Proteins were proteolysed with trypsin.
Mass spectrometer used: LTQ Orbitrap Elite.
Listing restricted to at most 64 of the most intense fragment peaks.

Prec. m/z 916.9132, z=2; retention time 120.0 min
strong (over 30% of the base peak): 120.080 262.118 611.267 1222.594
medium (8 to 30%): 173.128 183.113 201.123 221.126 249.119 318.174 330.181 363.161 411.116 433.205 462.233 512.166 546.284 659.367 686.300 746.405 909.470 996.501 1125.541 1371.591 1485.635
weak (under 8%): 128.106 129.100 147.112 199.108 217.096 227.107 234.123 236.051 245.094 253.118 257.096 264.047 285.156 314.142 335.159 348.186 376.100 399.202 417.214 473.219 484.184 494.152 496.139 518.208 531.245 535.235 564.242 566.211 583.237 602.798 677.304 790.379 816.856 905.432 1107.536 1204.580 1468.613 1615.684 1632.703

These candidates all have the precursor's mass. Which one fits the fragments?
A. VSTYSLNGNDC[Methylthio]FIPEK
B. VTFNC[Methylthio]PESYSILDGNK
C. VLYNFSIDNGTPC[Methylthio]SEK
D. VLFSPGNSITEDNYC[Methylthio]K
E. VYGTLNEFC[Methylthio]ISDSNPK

Selected: B, VTFNC[Methylthio]PESYSILDGNK.

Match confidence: confident
Interpreted peaks:
m/z 1222.59: y11+
m/z 262.12: internal-FN
m/z 120.08: imm(F)
m/z 201.12: b2+
m/z 1371.59: y12+
m/z 546.28: y5+
m/z 330.18: b3-H2O+
m/z 433.21: y4+
m/z 746.41: y7+
m/z 318.17: y3+
m/z 173.13: a2+
m/z 1485.64: y13+
m/z 996.50: y9+
m/z 462.23: b4+
m/z 183.11: b2-H2O+
m/z 909.47: y8+
m/z 411.12: internal-FNC[Methylthio]
m/z 1125.54: y10+
m/z 686.30: y12++
m/z 659.37: y6+
m/z 512.17: internal-TFNC[Methylthio]
m/z 234.12: internal-FN-CO
m/z 1204.58: y11-H2O+
m/z 1632.70: y14+
m/z 264.05: internal-NC[Methylthio]
m/z 236.05: internal-NC[Methylthio]-CO
m/z 147.11: y1+
m/z 816.86: y14++
m/z 1468.61: y13-NH3+
m/z 602.80: y11-H2O++
m/z 1615.68: y14-NH3+
m/z 1107.54: y10-H2O+
m/z 376.10: internal-C[Methylthio]PE